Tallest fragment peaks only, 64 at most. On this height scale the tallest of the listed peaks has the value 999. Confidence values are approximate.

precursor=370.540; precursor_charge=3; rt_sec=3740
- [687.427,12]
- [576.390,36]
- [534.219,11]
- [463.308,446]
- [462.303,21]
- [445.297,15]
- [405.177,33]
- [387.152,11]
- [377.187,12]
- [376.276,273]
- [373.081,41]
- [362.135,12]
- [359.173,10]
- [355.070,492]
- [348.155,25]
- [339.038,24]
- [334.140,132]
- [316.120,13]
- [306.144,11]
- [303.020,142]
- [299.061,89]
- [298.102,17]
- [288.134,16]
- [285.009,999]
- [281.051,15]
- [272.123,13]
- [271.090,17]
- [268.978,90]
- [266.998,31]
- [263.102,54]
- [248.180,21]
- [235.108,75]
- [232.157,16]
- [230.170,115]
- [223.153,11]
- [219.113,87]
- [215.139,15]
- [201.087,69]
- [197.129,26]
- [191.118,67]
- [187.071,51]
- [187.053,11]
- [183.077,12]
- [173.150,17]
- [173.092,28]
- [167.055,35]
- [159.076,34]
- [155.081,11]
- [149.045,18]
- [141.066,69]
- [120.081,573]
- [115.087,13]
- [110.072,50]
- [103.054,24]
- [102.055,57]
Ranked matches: {"ADFAEISK(+229.16)": "99%"}
Mods: a TMT 6/10/11-plex tag on K8
Formula: C47[13C]4H81N10[15N]O16
Theoretical neutral mass: 1108.5967 Da
Share of listed intensity explained: 40%
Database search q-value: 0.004
Protein: Albumin (ALB, P49822)
Fragment matches: 376.276 y1, 463.308 y2, 232.157 y2^2, 576.390 y3, 187.071 b2, 334.140 b3, 405.177 b4, 534.219 b5, 445.297 y2-H2O, 223.153 y2-H2O^2, 687.427 y4-H2O, 159.076 a2, 306.144 a3, 348.155 internal FAE, 102.055 imm. E, 120.081 imm. F, 230.170 whole tag

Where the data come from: The specimen is from Canis lupus familiaris. Recorded for this sample: material: cerebrospinal fluid; multiplexed groups: intervertebral disc herniation and healthy control, with pooled internal standard. Digested with trypsin. Instrument for these spectra: Q Exactive Plus.